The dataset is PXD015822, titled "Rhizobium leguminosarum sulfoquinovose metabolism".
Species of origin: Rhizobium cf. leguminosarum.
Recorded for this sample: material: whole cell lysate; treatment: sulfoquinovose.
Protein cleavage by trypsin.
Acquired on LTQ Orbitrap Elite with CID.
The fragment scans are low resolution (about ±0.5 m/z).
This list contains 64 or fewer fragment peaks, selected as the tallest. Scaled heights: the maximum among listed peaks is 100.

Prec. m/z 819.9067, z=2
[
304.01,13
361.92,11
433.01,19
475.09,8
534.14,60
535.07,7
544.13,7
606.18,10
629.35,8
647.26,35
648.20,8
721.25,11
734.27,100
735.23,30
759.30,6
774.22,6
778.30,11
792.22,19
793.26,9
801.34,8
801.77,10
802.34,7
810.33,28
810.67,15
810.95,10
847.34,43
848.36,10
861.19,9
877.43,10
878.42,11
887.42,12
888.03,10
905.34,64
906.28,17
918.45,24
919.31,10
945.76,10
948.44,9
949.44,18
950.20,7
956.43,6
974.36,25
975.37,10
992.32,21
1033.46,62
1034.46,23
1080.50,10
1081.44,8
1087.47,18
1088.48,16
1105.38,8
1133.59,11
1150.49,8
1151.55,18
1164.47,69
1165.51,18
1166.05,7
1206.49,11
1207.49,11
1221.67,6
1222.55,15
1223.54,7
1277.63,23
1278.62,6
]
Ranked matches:
1) FDVIMDALSITEER	confident
Mass error: +1.1 ppm; Matched intensity: 75%; Bond coverage: 10 of 13
Peak labels: 734.27 = y(6); 1164.47 = y(10); 905.34 = b(8); 1033.46 = y(9); 534.14 = y(4); 847.34 = y(7); 647.26 = y(5); 735.23 = y(6) isotope; 974.36 = b(9)-H2O; 918.45 = y(8); 1277.63 = y(11); 1034.46 = y(9) isotope; 992.32 = b(9); 792.22 = b(7); 433.01 = y(3); 1165.51 = y(10) isotope; 1087.47 = b(10)-H2O; 906.28 = b(8) isotope; 1088.48 = b(10)-H2O isotope; 810.67 = prec-H2O^2; 304.01 = y(2); 887.42 = b(8)-H2O; 1206.49 = b(11); 721.25 = b(6); 975.37 = b(9)-H2O isotope; 606.18 = b(5); 848.36 = y(7) isotope; 919.31 = y(8) isotope; 793.26 = b(7) isotope; 1105.38 = b(10); 629.35 = y(5)-H2O; 475.09 = b(4); 648.20 = y(5) isotope; 535.07 = y(4) isotope; 774.22 = b(7)-H2O; 1278.62 = y(11) isotope